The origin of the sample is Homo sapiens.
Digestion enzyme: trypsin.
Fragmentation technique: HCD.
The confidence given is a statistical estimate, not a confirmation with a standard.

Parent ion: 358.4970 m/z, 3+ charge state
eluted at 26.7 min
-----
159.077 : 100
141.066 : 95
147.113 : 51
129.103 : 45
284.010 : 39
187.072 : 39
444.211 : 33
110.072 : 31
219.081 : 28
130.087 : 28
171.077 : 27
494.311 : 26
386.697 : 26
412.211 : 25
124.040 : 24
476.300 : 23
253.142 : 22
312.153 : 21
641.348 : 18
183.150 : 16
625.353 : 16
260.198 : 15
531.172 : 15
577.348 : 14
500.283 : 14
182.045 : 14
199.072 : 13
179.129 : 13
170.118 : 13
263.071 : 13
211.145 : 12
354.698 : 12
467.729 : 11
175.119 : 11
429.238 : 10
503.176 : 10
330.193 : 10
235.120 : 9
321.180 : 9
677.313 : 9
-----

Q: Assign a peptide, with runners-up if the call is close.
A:
- GEDMM[Oxidation]HPLK (highly likely)
- GEDM[Oxidation]MHPLK (less likely)

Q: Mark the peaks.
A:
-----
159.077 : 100 [a2+]
141.066 : 95 [?]
147.113 : 51 [y1+]
129.103 : 45 [y1-H2O+]
284.010 : 39 [?]
187.072 : 39 [b2+]
444.211 : 33 [y7++]
110.072 : 31 [Imm-H]
219.081 : 28 [?]
130.087 : 28 [y1-NH3+]
171.077 : 27 [?]
494.311 : 26 [y4+]
386.697 : 26 [y6++]
412.211 : 25 [y7-CH4SO++]
124.040 : 24 [?]
476.300 : 23 [y4-H2O+]
253.142 : 22 [?]
312.153 : 21 [?]
641.348 : 18 [y5+]
183.150 : 16 [int(PL-CO)]
625.353 : 16 [?]
260.198 : 15 [y2+]
531.172 : 15 [int(DMM[Oxidation]H)]
577.348 : 14 [y5-CH4SO+]
500.283 : 14 [?]
182.045 : 14 [?]
199.072 : 13 [?]
179.129 : 13 [y3++]
170.118 : 13 [?]
263.071 : 13 [?]
211.145 : 12 [int(PL)]
354.698 : 12 [y6-CH4SO++]
467.729 : 11 [?]
175.119 : 11 [?]
429.238 : 10 [?]
503.176 : 10 [?]
330.193 : 10 [?]
235.120 : 9 [int(HP)]
321.180 : 9 [y5++]
677.313 : 9 [?]
-----

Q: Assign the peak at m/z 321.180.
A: Ion: y5++. m/z: 321.180. Corresponds to the last 5 residues (MHPLK), charge 2+.

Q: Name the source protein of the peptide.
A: DnaJ homolog subfamily A member 2 (DNAJA2, O60884), residues 113 to 121.

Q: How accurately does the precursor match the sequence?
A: Referenced to the computed m/z of 358.4967, the error is +0.9 ppm.

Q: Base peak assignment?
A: The ion a2+ accounts for m/z 159.077: the first 2 residues (GE), charge 1+, minus CO.